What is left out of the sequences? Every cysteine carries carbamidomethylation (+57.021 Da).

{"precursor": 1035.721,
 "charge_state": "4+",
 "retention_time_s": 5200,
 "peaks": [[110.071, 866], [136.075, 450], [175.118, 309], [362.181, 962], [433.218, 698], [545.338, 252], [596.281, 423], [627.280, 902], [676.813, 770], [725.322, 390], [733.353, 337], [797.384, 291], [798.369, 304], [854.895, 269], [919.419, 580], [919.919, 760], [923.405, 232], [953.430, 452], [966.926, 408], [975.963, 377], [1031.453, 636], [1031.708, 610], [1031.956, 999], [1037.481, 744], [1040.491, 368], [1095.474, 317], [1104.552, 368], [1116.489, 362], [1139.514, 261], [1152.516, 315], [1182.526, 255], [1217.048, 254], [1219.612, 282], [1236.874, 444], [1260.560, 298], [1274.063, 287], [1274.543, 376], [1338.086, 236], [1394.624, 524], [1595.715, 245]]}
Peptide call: [Gln->pyro-Glu]-QLHAYEVEYHVLQDELQESSYSCEDSETLEKLER
Probability correct: 0.99
Modified residues: cyclisation to pyroglutamate on the N-terminus
Share of listed intensity explained: 79%
Bond coverage: 20 of 33
From protein: TBC1 domain family member 4 (TBC1D4, O60343)
Location: 1171-1204
What each peak is: 110.071 imm(H), 136.075 imm(Y), 175.118 y1, 362.181 b3, 433.218 b4, 545.338 y4, 596.281 b5, 627.280 b10^2+, 676.813 b11^2+, 725.322 b6, 733.353 b12^2+, 797.384 b13^2+, 798.369 y13^2+, 854.895 b14^2+, 919.419 b15^2+, 919.919 b15^2+ iso1, 923.405 y15^2+, 953.430 b8, 966.926 y16^2+, 975.963 b16^2+, 1031.453 y17^2+, 1031.956 y17^2+ iso1, 1095.474 y18^2+, 1116.489 b9, 1139.514 b19-17^2+, 1182.526 b20-18^2+, 1219.612 y10, 1274.063 y21^2+, 1338.086 y22^2+, 1394.624 y23^2+, 1595.715 y13

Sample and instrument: This one is from Homo sapiens. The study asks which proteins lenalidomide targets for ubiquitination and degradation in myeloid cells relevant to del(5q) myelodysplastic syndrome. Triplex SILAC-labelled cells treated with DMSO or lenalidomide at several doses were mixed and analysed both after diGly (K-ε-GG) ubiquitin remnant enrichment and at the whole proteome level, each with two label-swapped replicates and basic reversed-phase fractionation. Experimental condition: extract: whole proteome; method: triplex SILAC (light/medium/heavy), basic reversed-phase fractionation, Q Exactive; silac mix: light lenalidomide 1 uM, medium lenalidomide 10 uM, heavy DMSO; fraction: 17. The protein sample was treated with trypsin for digestion. Acquired with HCD fragmentation.